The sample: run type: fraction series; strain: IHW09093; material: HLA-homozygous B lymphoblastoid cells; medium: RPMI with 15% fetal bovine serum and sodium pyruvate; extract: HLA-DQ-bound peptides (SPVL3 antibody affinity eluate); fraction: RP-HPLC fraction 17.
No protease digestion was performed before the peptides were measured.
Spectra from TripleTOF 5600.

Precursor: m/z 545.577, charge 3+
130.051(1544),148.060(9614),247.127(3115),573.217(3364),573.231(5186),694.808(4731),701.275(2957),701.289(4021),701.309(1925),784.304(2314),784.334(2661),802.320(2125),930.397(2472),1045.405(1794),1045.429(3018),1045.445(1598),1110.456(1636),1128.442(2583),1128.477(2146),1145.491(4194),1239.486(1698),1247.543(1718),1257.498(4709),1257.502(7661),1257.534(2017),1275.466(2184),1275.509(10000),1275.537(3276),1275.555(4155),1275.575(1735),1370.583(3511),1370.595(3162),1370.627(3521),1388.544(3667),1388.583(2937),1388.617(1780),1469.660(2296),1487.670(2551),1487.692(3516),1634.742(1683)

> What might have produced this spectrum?
RDGEDQTQDTELVE - firm

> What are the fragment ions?
b11 = 1275.509, y1 = 148.060, b5 = 573.231, b12^2 = 694.808, b11-18 = 1257.498, b6 = 701.289, b12-18 = 1370.583, y2 = 247.127, b9 = 1045.429, b12 = 1388.583, b7-18 = 784.334, b10-18 = 1128.442, b13 = 1487.670, b8 = 930.397, b13-18 = 1469.660, b7 = 802.320, p = 1634.742, y9-17 = 1045.445, y1-18 = 130.051

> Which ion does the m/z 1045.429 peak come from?
The signal at m/z 1045.429 is annotated b9: the first 9 residues (RDGEDQTQD), charge 1+.

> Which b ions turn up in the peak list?
b5, b6, b7, b8, b9, b11, b12 and b13.

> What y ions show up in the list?
y1 and y2.